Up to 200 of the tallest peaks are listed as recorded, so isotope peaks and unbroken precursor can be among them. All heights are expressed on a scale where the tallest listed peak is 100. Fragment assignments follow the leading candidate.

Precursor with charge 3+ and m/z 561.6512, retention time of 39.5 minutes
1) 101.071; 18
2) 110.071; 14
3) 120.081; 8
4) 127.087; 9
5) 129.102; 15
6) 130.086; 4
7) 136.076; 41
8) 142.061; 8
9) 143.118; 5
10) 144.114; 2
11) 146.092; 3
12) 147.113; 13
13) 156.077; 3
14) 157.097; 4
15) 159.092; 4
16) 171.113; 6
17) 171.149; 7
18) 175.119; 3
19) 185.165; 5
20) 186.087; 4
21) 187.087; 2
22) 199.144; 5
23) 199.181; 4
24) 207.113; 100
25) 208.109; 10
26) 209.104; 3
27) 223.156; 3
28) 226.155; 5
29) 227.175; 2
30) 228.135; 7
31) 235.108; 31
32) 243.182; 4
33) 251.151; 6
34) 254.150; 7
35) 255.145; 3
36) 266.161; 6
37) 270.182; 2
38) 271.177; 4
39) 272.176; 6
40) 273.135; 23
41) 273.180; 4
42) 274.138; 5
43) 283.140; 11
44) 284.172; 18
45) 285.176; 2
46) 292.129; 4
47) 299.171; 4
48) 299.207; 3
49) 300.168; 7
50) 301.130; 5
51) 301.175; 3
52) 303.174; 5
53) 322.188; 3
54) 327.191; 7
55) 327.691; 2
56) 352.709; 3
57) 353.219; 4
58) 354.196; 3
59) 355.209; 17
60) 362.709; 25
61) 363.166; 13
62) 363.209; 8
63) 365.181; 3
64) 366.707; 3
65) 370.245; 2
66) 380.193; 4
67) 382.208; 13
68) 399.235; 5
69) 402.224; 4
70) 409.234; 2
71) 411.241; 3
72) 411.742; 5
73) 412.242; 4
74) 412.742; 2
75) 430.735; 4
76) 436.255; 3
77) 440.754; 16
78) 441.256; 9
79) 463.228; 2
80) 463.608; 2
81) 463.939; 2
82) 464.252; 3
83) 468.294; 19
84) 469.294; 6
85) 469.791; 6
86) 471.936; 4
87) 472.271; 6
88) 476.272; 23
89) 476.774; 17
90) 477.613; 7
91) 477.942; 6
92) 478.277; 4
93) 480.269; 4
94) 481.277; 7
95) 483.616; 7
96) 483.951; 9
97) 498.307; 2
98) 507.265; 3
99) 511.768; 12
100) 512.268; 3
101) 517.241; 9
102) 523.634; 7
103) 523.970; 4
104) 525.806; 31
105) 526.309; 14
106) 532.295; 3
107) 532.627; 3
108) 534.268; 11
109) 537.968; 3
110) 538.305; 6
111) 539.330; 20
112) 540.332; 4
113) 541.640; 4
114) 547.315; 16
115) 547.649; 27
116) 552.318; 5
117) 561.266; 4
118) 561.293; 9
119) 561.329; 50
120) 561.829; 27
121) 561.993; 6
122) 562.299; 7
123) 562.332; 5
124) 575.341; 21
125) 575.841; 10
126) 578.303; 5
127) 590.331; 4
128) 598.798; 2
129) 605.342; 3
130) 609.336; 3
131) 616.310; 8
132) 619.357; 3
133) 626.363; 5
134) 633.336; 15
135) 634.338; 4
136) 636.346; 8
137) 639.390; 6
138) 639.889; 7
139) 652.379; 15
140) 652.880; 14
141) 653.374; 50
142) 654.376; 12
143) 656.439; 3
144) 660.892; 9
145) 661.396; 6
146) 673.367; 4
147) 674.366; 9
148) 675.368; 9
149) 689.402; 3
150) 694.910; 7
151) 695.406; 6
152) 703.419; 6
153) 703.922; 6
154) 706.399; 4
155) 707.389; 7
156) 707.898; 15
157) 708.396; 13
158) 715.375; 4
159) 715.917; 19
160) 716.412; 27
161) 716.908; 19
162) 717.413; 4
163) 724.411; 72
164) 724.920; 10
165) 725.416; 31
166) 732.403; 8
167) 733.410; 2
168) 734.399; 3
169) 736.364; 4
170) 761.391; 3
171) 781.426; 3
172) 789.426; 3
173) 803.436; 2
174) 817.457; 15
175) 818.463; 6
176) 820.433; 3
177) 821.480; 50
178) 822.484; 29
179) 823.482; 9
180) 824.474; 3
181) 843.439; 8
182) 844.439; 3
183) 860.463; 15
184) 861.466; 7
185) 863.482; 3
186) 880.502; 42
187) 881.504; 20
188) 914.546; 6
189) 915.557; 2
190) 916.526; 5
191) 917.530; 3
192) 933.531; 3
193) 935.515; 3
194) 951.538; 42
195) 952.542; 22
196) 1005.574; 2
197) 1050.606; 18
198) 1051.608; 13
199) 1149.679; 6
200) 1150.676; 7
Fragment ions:
ion	m/z
y1	147.11
y2	284.17
y3	355.21
y4	468.29
y5	539.33
y6	653.37
y6++	327.19
y7	724.41
y7++	362.71
y9	880.50
y9++	440.75
y10	951.54
y10++	476.27
y11	1050.61
y11++	525.81
y12	1149.68
y12++	575.34
y13++	639.39
y14++	703.42
y15+++	523.63
b4	534.27
b5	633.34
b6	732.40
b6++	366.71
b7	803.44
b7++	402.22
b8	860.46
b8++	430.74
b9++	480.27
y1-H2O	129.10
y1-NH3	130.09
y2-H2O	266.16
y6-NH3	636.35
y7-NH3	707.39
y7-NH3++	354.20
y9-NH3	863.48
y14-NH3++	694.91
b4-NH3	517.24
b5-NH3	616.31
b6-NH3	715.38
b8-NH3	843.44
a5	605.34
int VA-CO	143.12
int GV	157.10
int VA	171.11
int VV-CO	171.15
int AN	186.09
int VV	199.14
int AH	209.10
int VAG	228.14
int VVA	270.18
int YQ	292.13
int NAL	299.17
int LAH	322.19
imm(Q)	101.07
imm(H)	110.07
imm(Y)	136.08
y2 13C	285.18
y6++ 13C	327.69
y7++ 13C	363.21
y9++ 13C	441.26
y4 13C	469.29
y10++ 13C	476.77
y15+++ 13C	523.97
y11++ 13C	526.31
y5 13C	540.33
y12++ 13C	575.84
b5 13C	634.34
y13++ 13C	639.89
y6 13C	654.38
y14-NH3++ 13C	695.41
y14++ 13C	703.92
y7 13C	725.42
b6 13C	733.41
b8-NH3 13C	844.44
b8 13C	861.47
y9 13C	881.50
y10 13C	952.54
y11 13C	1051.61
y12 13C	1150.68
Peptide: (carb)-AYQKVVAGVANALAHK
Match probability: 0.98
Formula: C75H123N23O21
Calculated monoisotopic mass: 1681.9264 Da
Cleavages seen: 15 of 15
Residues whose order the peaks leave open: none

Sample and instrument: This sample is of Homo sapiens origin. The sample: clinical group: histologically normal; time: adult; material: kidney; extract: basic reversed-phase peptide fractionation; method: basic reversed-phase fractionation, LTQ Orbitrap Velos; fraction: 01. Ion dissociation was performed by HCD.